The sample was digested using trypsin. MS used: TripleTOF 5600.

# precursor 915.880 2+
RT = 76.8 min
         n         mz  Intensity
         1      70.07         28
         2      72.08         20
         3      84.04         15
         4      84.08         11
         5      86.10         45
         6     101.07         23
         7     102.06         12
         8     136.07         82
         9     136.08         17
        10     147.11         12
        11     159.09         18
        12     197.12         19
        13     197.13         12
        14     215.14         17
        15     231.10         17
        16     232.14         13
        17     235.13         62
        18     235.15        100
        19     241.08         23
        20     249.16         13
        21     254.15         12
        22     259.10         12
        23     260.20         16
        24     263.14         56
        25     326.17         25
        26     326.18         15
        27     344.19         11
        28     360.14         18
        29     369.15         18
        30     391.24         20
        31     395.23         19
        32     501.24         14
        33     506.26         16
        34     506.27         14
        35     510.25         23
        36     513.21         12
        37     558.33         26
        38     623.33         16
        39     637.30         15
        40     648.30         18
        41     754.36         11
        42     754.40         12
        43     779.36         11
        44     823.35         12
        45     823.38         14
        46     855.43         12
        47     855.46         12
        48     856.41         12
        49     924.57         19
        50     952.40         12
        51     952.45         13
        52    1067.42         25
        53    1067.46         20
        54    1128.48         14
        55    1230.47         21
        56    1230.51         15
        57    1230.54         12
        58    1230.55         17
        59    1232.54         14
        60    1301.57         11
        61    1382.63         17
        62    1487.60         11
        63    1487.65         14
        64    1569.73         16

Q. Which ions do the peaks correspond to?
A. imm(E-18) 84.04, imm(K-17) 84.08, imm(L/I) 86.10, imm(Q) 101.07, imm(E) 102.06, y(1) 147.11, b(2)-18 197.12, b(2) 215.14, y(2) 260.20, b(3)-18 326.17, b(3) 344.19, int(TEE) 360.14, y(3) 391.24, y(4) 506.26, y(5) 637.30, y(6) 823.38, y(7) 952.40, y(8) 1067.46, y(9) 1230.51, y(11) 1487.60

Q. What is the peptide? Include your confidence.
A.
1. LTEEQYDEWMDMLK, probability 99%